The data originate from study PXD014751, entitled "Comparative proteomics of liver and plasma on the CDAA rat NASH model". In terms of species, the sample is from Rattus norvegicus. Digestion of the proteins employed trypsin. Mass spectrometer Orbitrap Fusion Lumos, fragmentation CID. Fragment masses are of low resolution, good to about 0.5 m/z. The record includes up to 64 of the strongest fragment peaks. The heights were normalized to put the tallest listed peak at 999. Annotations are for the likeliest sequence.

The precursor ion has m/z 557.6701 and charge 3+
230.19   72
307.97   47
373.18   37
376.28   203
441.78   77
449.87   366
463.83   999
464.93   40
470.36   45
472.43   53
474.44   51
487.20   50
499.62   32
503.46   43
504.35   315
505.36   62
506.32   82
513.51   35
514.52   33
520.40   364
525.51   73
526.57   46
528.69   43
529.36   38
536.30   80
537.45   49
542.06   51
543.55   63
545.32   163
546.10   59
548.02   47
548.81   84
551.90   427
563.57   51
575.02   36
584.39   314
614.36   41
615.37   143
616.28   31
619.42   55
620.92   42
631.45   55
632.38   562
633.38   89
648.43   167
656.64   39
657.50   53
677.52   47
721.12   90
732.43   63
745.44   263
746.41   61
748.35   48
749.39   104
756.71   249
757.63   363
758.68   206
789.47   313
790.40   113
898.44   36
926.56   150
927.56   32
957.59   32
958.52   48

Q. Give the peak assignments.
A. 376.28 = y1 +K(tmt) | 504.35 = y2 +Q | 632.38 = y3 +Q | 745.44 = y4 +I | 441.78 = y5 2+ +H | 470.36 = y6 2+ +G | 472.43 = b2 +(tmt)-EL | 619.42 = b3 +F | 732.43 = b4 +L | 789.47 = b5 +G | 926.56 = b6 +H | 463.83 = b6 2+ | 520.40 = b7 2+ +I | 584.39 = b8 2+ +Q | 648.43 = b9 2+ +Q | 614.36 = y3-H2O | 615.37 = y3-NH3 | 551.90 = precursor-H2O 3+ | 505.36 = y2 isotope | 616.28 = y3-NH3 isotope | 633.38 = y3 isotope | 746.41 = y4 isotope | 790.40 = b5 isotope | 927.56 = b6 isotope

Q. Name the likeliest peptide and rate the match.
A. (tmt)-ELFLGHIQQK(tmt)
Confidence: confident
Alternatives: none found

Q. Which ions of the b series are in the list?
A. b2, b3, b4, b5, b6, b7, b8 and b9.

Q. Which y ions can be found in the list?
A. y1, y2, y3, y4, y5 and y6.

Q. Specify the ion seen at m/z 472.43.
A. m/z 472.43 is b2: the first 2 residues (EL), charge 1+.

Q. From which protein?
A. Complex I assembly factor ACAD9, mitochondrial (Acad9, B1WC61), residues 46 to 55.